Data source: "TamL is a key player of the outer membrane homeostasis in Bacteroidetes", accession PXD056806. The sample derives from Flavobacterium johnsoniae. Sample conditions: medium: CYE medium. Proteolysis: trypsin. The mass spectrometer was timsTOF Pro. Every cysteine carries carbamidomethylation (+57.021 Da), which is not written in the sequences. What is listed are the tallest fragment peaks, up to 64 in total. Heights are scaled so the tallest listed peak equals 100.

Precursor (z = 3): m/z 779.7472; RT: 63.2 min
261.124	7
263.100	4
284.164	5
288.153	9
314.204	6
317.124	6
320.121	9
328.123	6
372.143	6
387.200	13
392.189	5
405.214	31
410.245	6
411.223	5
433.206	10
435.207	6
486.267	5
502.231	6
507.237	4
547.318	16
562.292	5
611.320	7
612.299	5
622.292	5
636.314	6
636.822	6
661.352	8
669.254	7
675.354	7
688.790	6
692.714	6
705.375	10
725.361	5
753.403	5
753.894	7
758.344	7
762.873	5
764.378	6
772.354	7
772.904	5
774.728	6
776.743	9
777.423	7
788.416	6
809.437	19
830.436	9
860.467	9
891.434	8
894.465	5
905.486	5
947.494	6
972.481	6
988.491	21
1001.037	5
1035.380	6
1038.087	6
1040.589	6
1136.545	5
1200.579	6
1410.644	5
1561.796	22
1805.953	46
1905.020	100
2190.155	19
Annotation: 661.352 = y6 | 809.437 = y15 2+ | 1805.953 = y17 +ST | 1905.020 = y18 +V | 2190.155 = y21 +DGI | 263.100 = b2 +FD | 320.121 = b3 +G | 433.206 = b4 +I | 1136.545 = b11 | 1001.037 = y19-NH3 2+ | 830.436 = b16-NH3 2+ | 894.465 = b17-H2O 2+ | 405.214 = a4 | 288.153 = internal VST
Candidates:
- FDGIVSTITSN(+0.98)GKEIIEEGKAK, 60%
- anything else, 40%
Measured neutral mass: 2336.220 Da